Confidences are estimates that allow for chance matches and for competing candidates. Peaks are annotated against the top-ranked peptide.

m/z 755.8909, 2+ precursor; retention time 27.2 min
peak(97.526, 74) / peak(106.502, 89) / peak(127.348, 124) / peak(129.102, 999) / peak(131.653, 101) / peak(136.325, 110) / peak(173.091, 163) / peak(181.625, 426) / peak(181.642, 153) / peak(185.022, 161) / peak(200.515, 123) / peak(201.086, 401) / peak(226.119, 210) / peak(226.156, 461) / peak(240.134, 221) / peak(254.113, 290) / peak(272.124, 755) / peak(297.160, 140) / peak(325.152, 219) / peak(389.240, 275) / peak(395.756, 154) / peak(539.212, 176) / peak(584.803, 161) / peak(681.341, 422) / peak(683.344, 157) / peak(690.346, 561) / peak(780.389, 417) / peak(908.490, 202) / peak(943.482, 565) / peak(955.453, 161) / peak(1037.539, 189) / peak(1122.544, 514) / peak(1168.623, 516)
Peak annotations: 389.240 y3 +KEI, 943.482 y8, 1168.623 y10 +PK, 201.086 b2 +EA, 272.124 b3 +A, 1122.544 b11, 690.346 b13(2+) +KE, 254.113 b3-H2O, 325.152 b4-H2O, 681.341 b13-H2O(2+), 173.091 a2, 226.156 PK internal, 240.134 AAP internal
Possible peptides:
  EAAAPKPAEEQKEI, 90%
Mass error: -0.2 ppm; Backbone bonds with an ion: 6 of 13; Measured neutral mass: 1509.767 Da; Residues the ladder does not order: E1-A2, P5-K6, P7-Q11, K12-E13

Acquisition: The sample was prepared from Arabidopsis thaliana. The digesting enzyme was trypsin. Run on Orbitrap Fusion, fragmented with HCD.